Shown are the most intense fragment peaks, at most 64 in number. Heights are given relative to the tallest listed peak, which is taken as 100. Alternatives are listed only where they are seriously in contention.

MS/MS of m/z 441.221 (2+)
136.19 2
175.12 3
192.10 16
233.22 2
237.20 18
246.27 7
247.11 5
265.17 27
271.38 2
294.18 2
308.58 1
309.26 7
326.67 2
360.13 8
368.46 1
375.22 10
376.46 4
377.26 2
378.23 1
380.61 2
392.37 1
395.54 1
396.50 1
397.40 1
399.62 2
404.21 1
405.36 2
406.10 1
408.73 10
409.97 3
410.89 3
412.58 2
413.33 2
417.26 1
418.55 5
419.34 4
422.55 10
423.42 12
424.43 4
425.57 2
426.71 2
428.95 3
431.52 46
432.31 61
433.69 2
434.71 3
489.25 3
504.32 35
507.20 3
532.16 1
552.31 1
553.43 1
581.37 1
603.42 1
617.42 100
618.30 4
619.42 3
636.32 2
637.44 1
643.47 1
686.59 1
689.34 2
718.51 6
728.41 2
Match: YTIEEAR
Confidence: low, 50%
Alternatives: YTLEEAR, low, 50%
The sequence fits with Ile and with Leu.
Observed mass: 880.427 Da
Assignments, taking the likeliest candidate: 175.12 = y1; 237.20 = a2; 246.27 = y2; 265.17 = b2; 309.26 = y5(2+); 360.13 = b3-H2O or y6(2+); 375.22 = y3; 432.31 = precursor-H2O(2+); 489.25 = b4-H2O; 504.32 = y4; 507.20 = b4; 617.42 = y5; 636.32 = b5; 718.51 = y6

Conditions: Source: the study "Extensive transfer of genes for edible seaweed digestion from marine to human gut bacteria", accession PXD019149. The specimen is from Bacteroides thetaiotaomicron. The sample: strain: 3731. The peptides come from proteins digested with trypsin. The measurements used LTQ Orbitrap Classic as the mass spectrometer and CID for fragmentation. The fragment scans are low resolution (about ±0.5 m/z).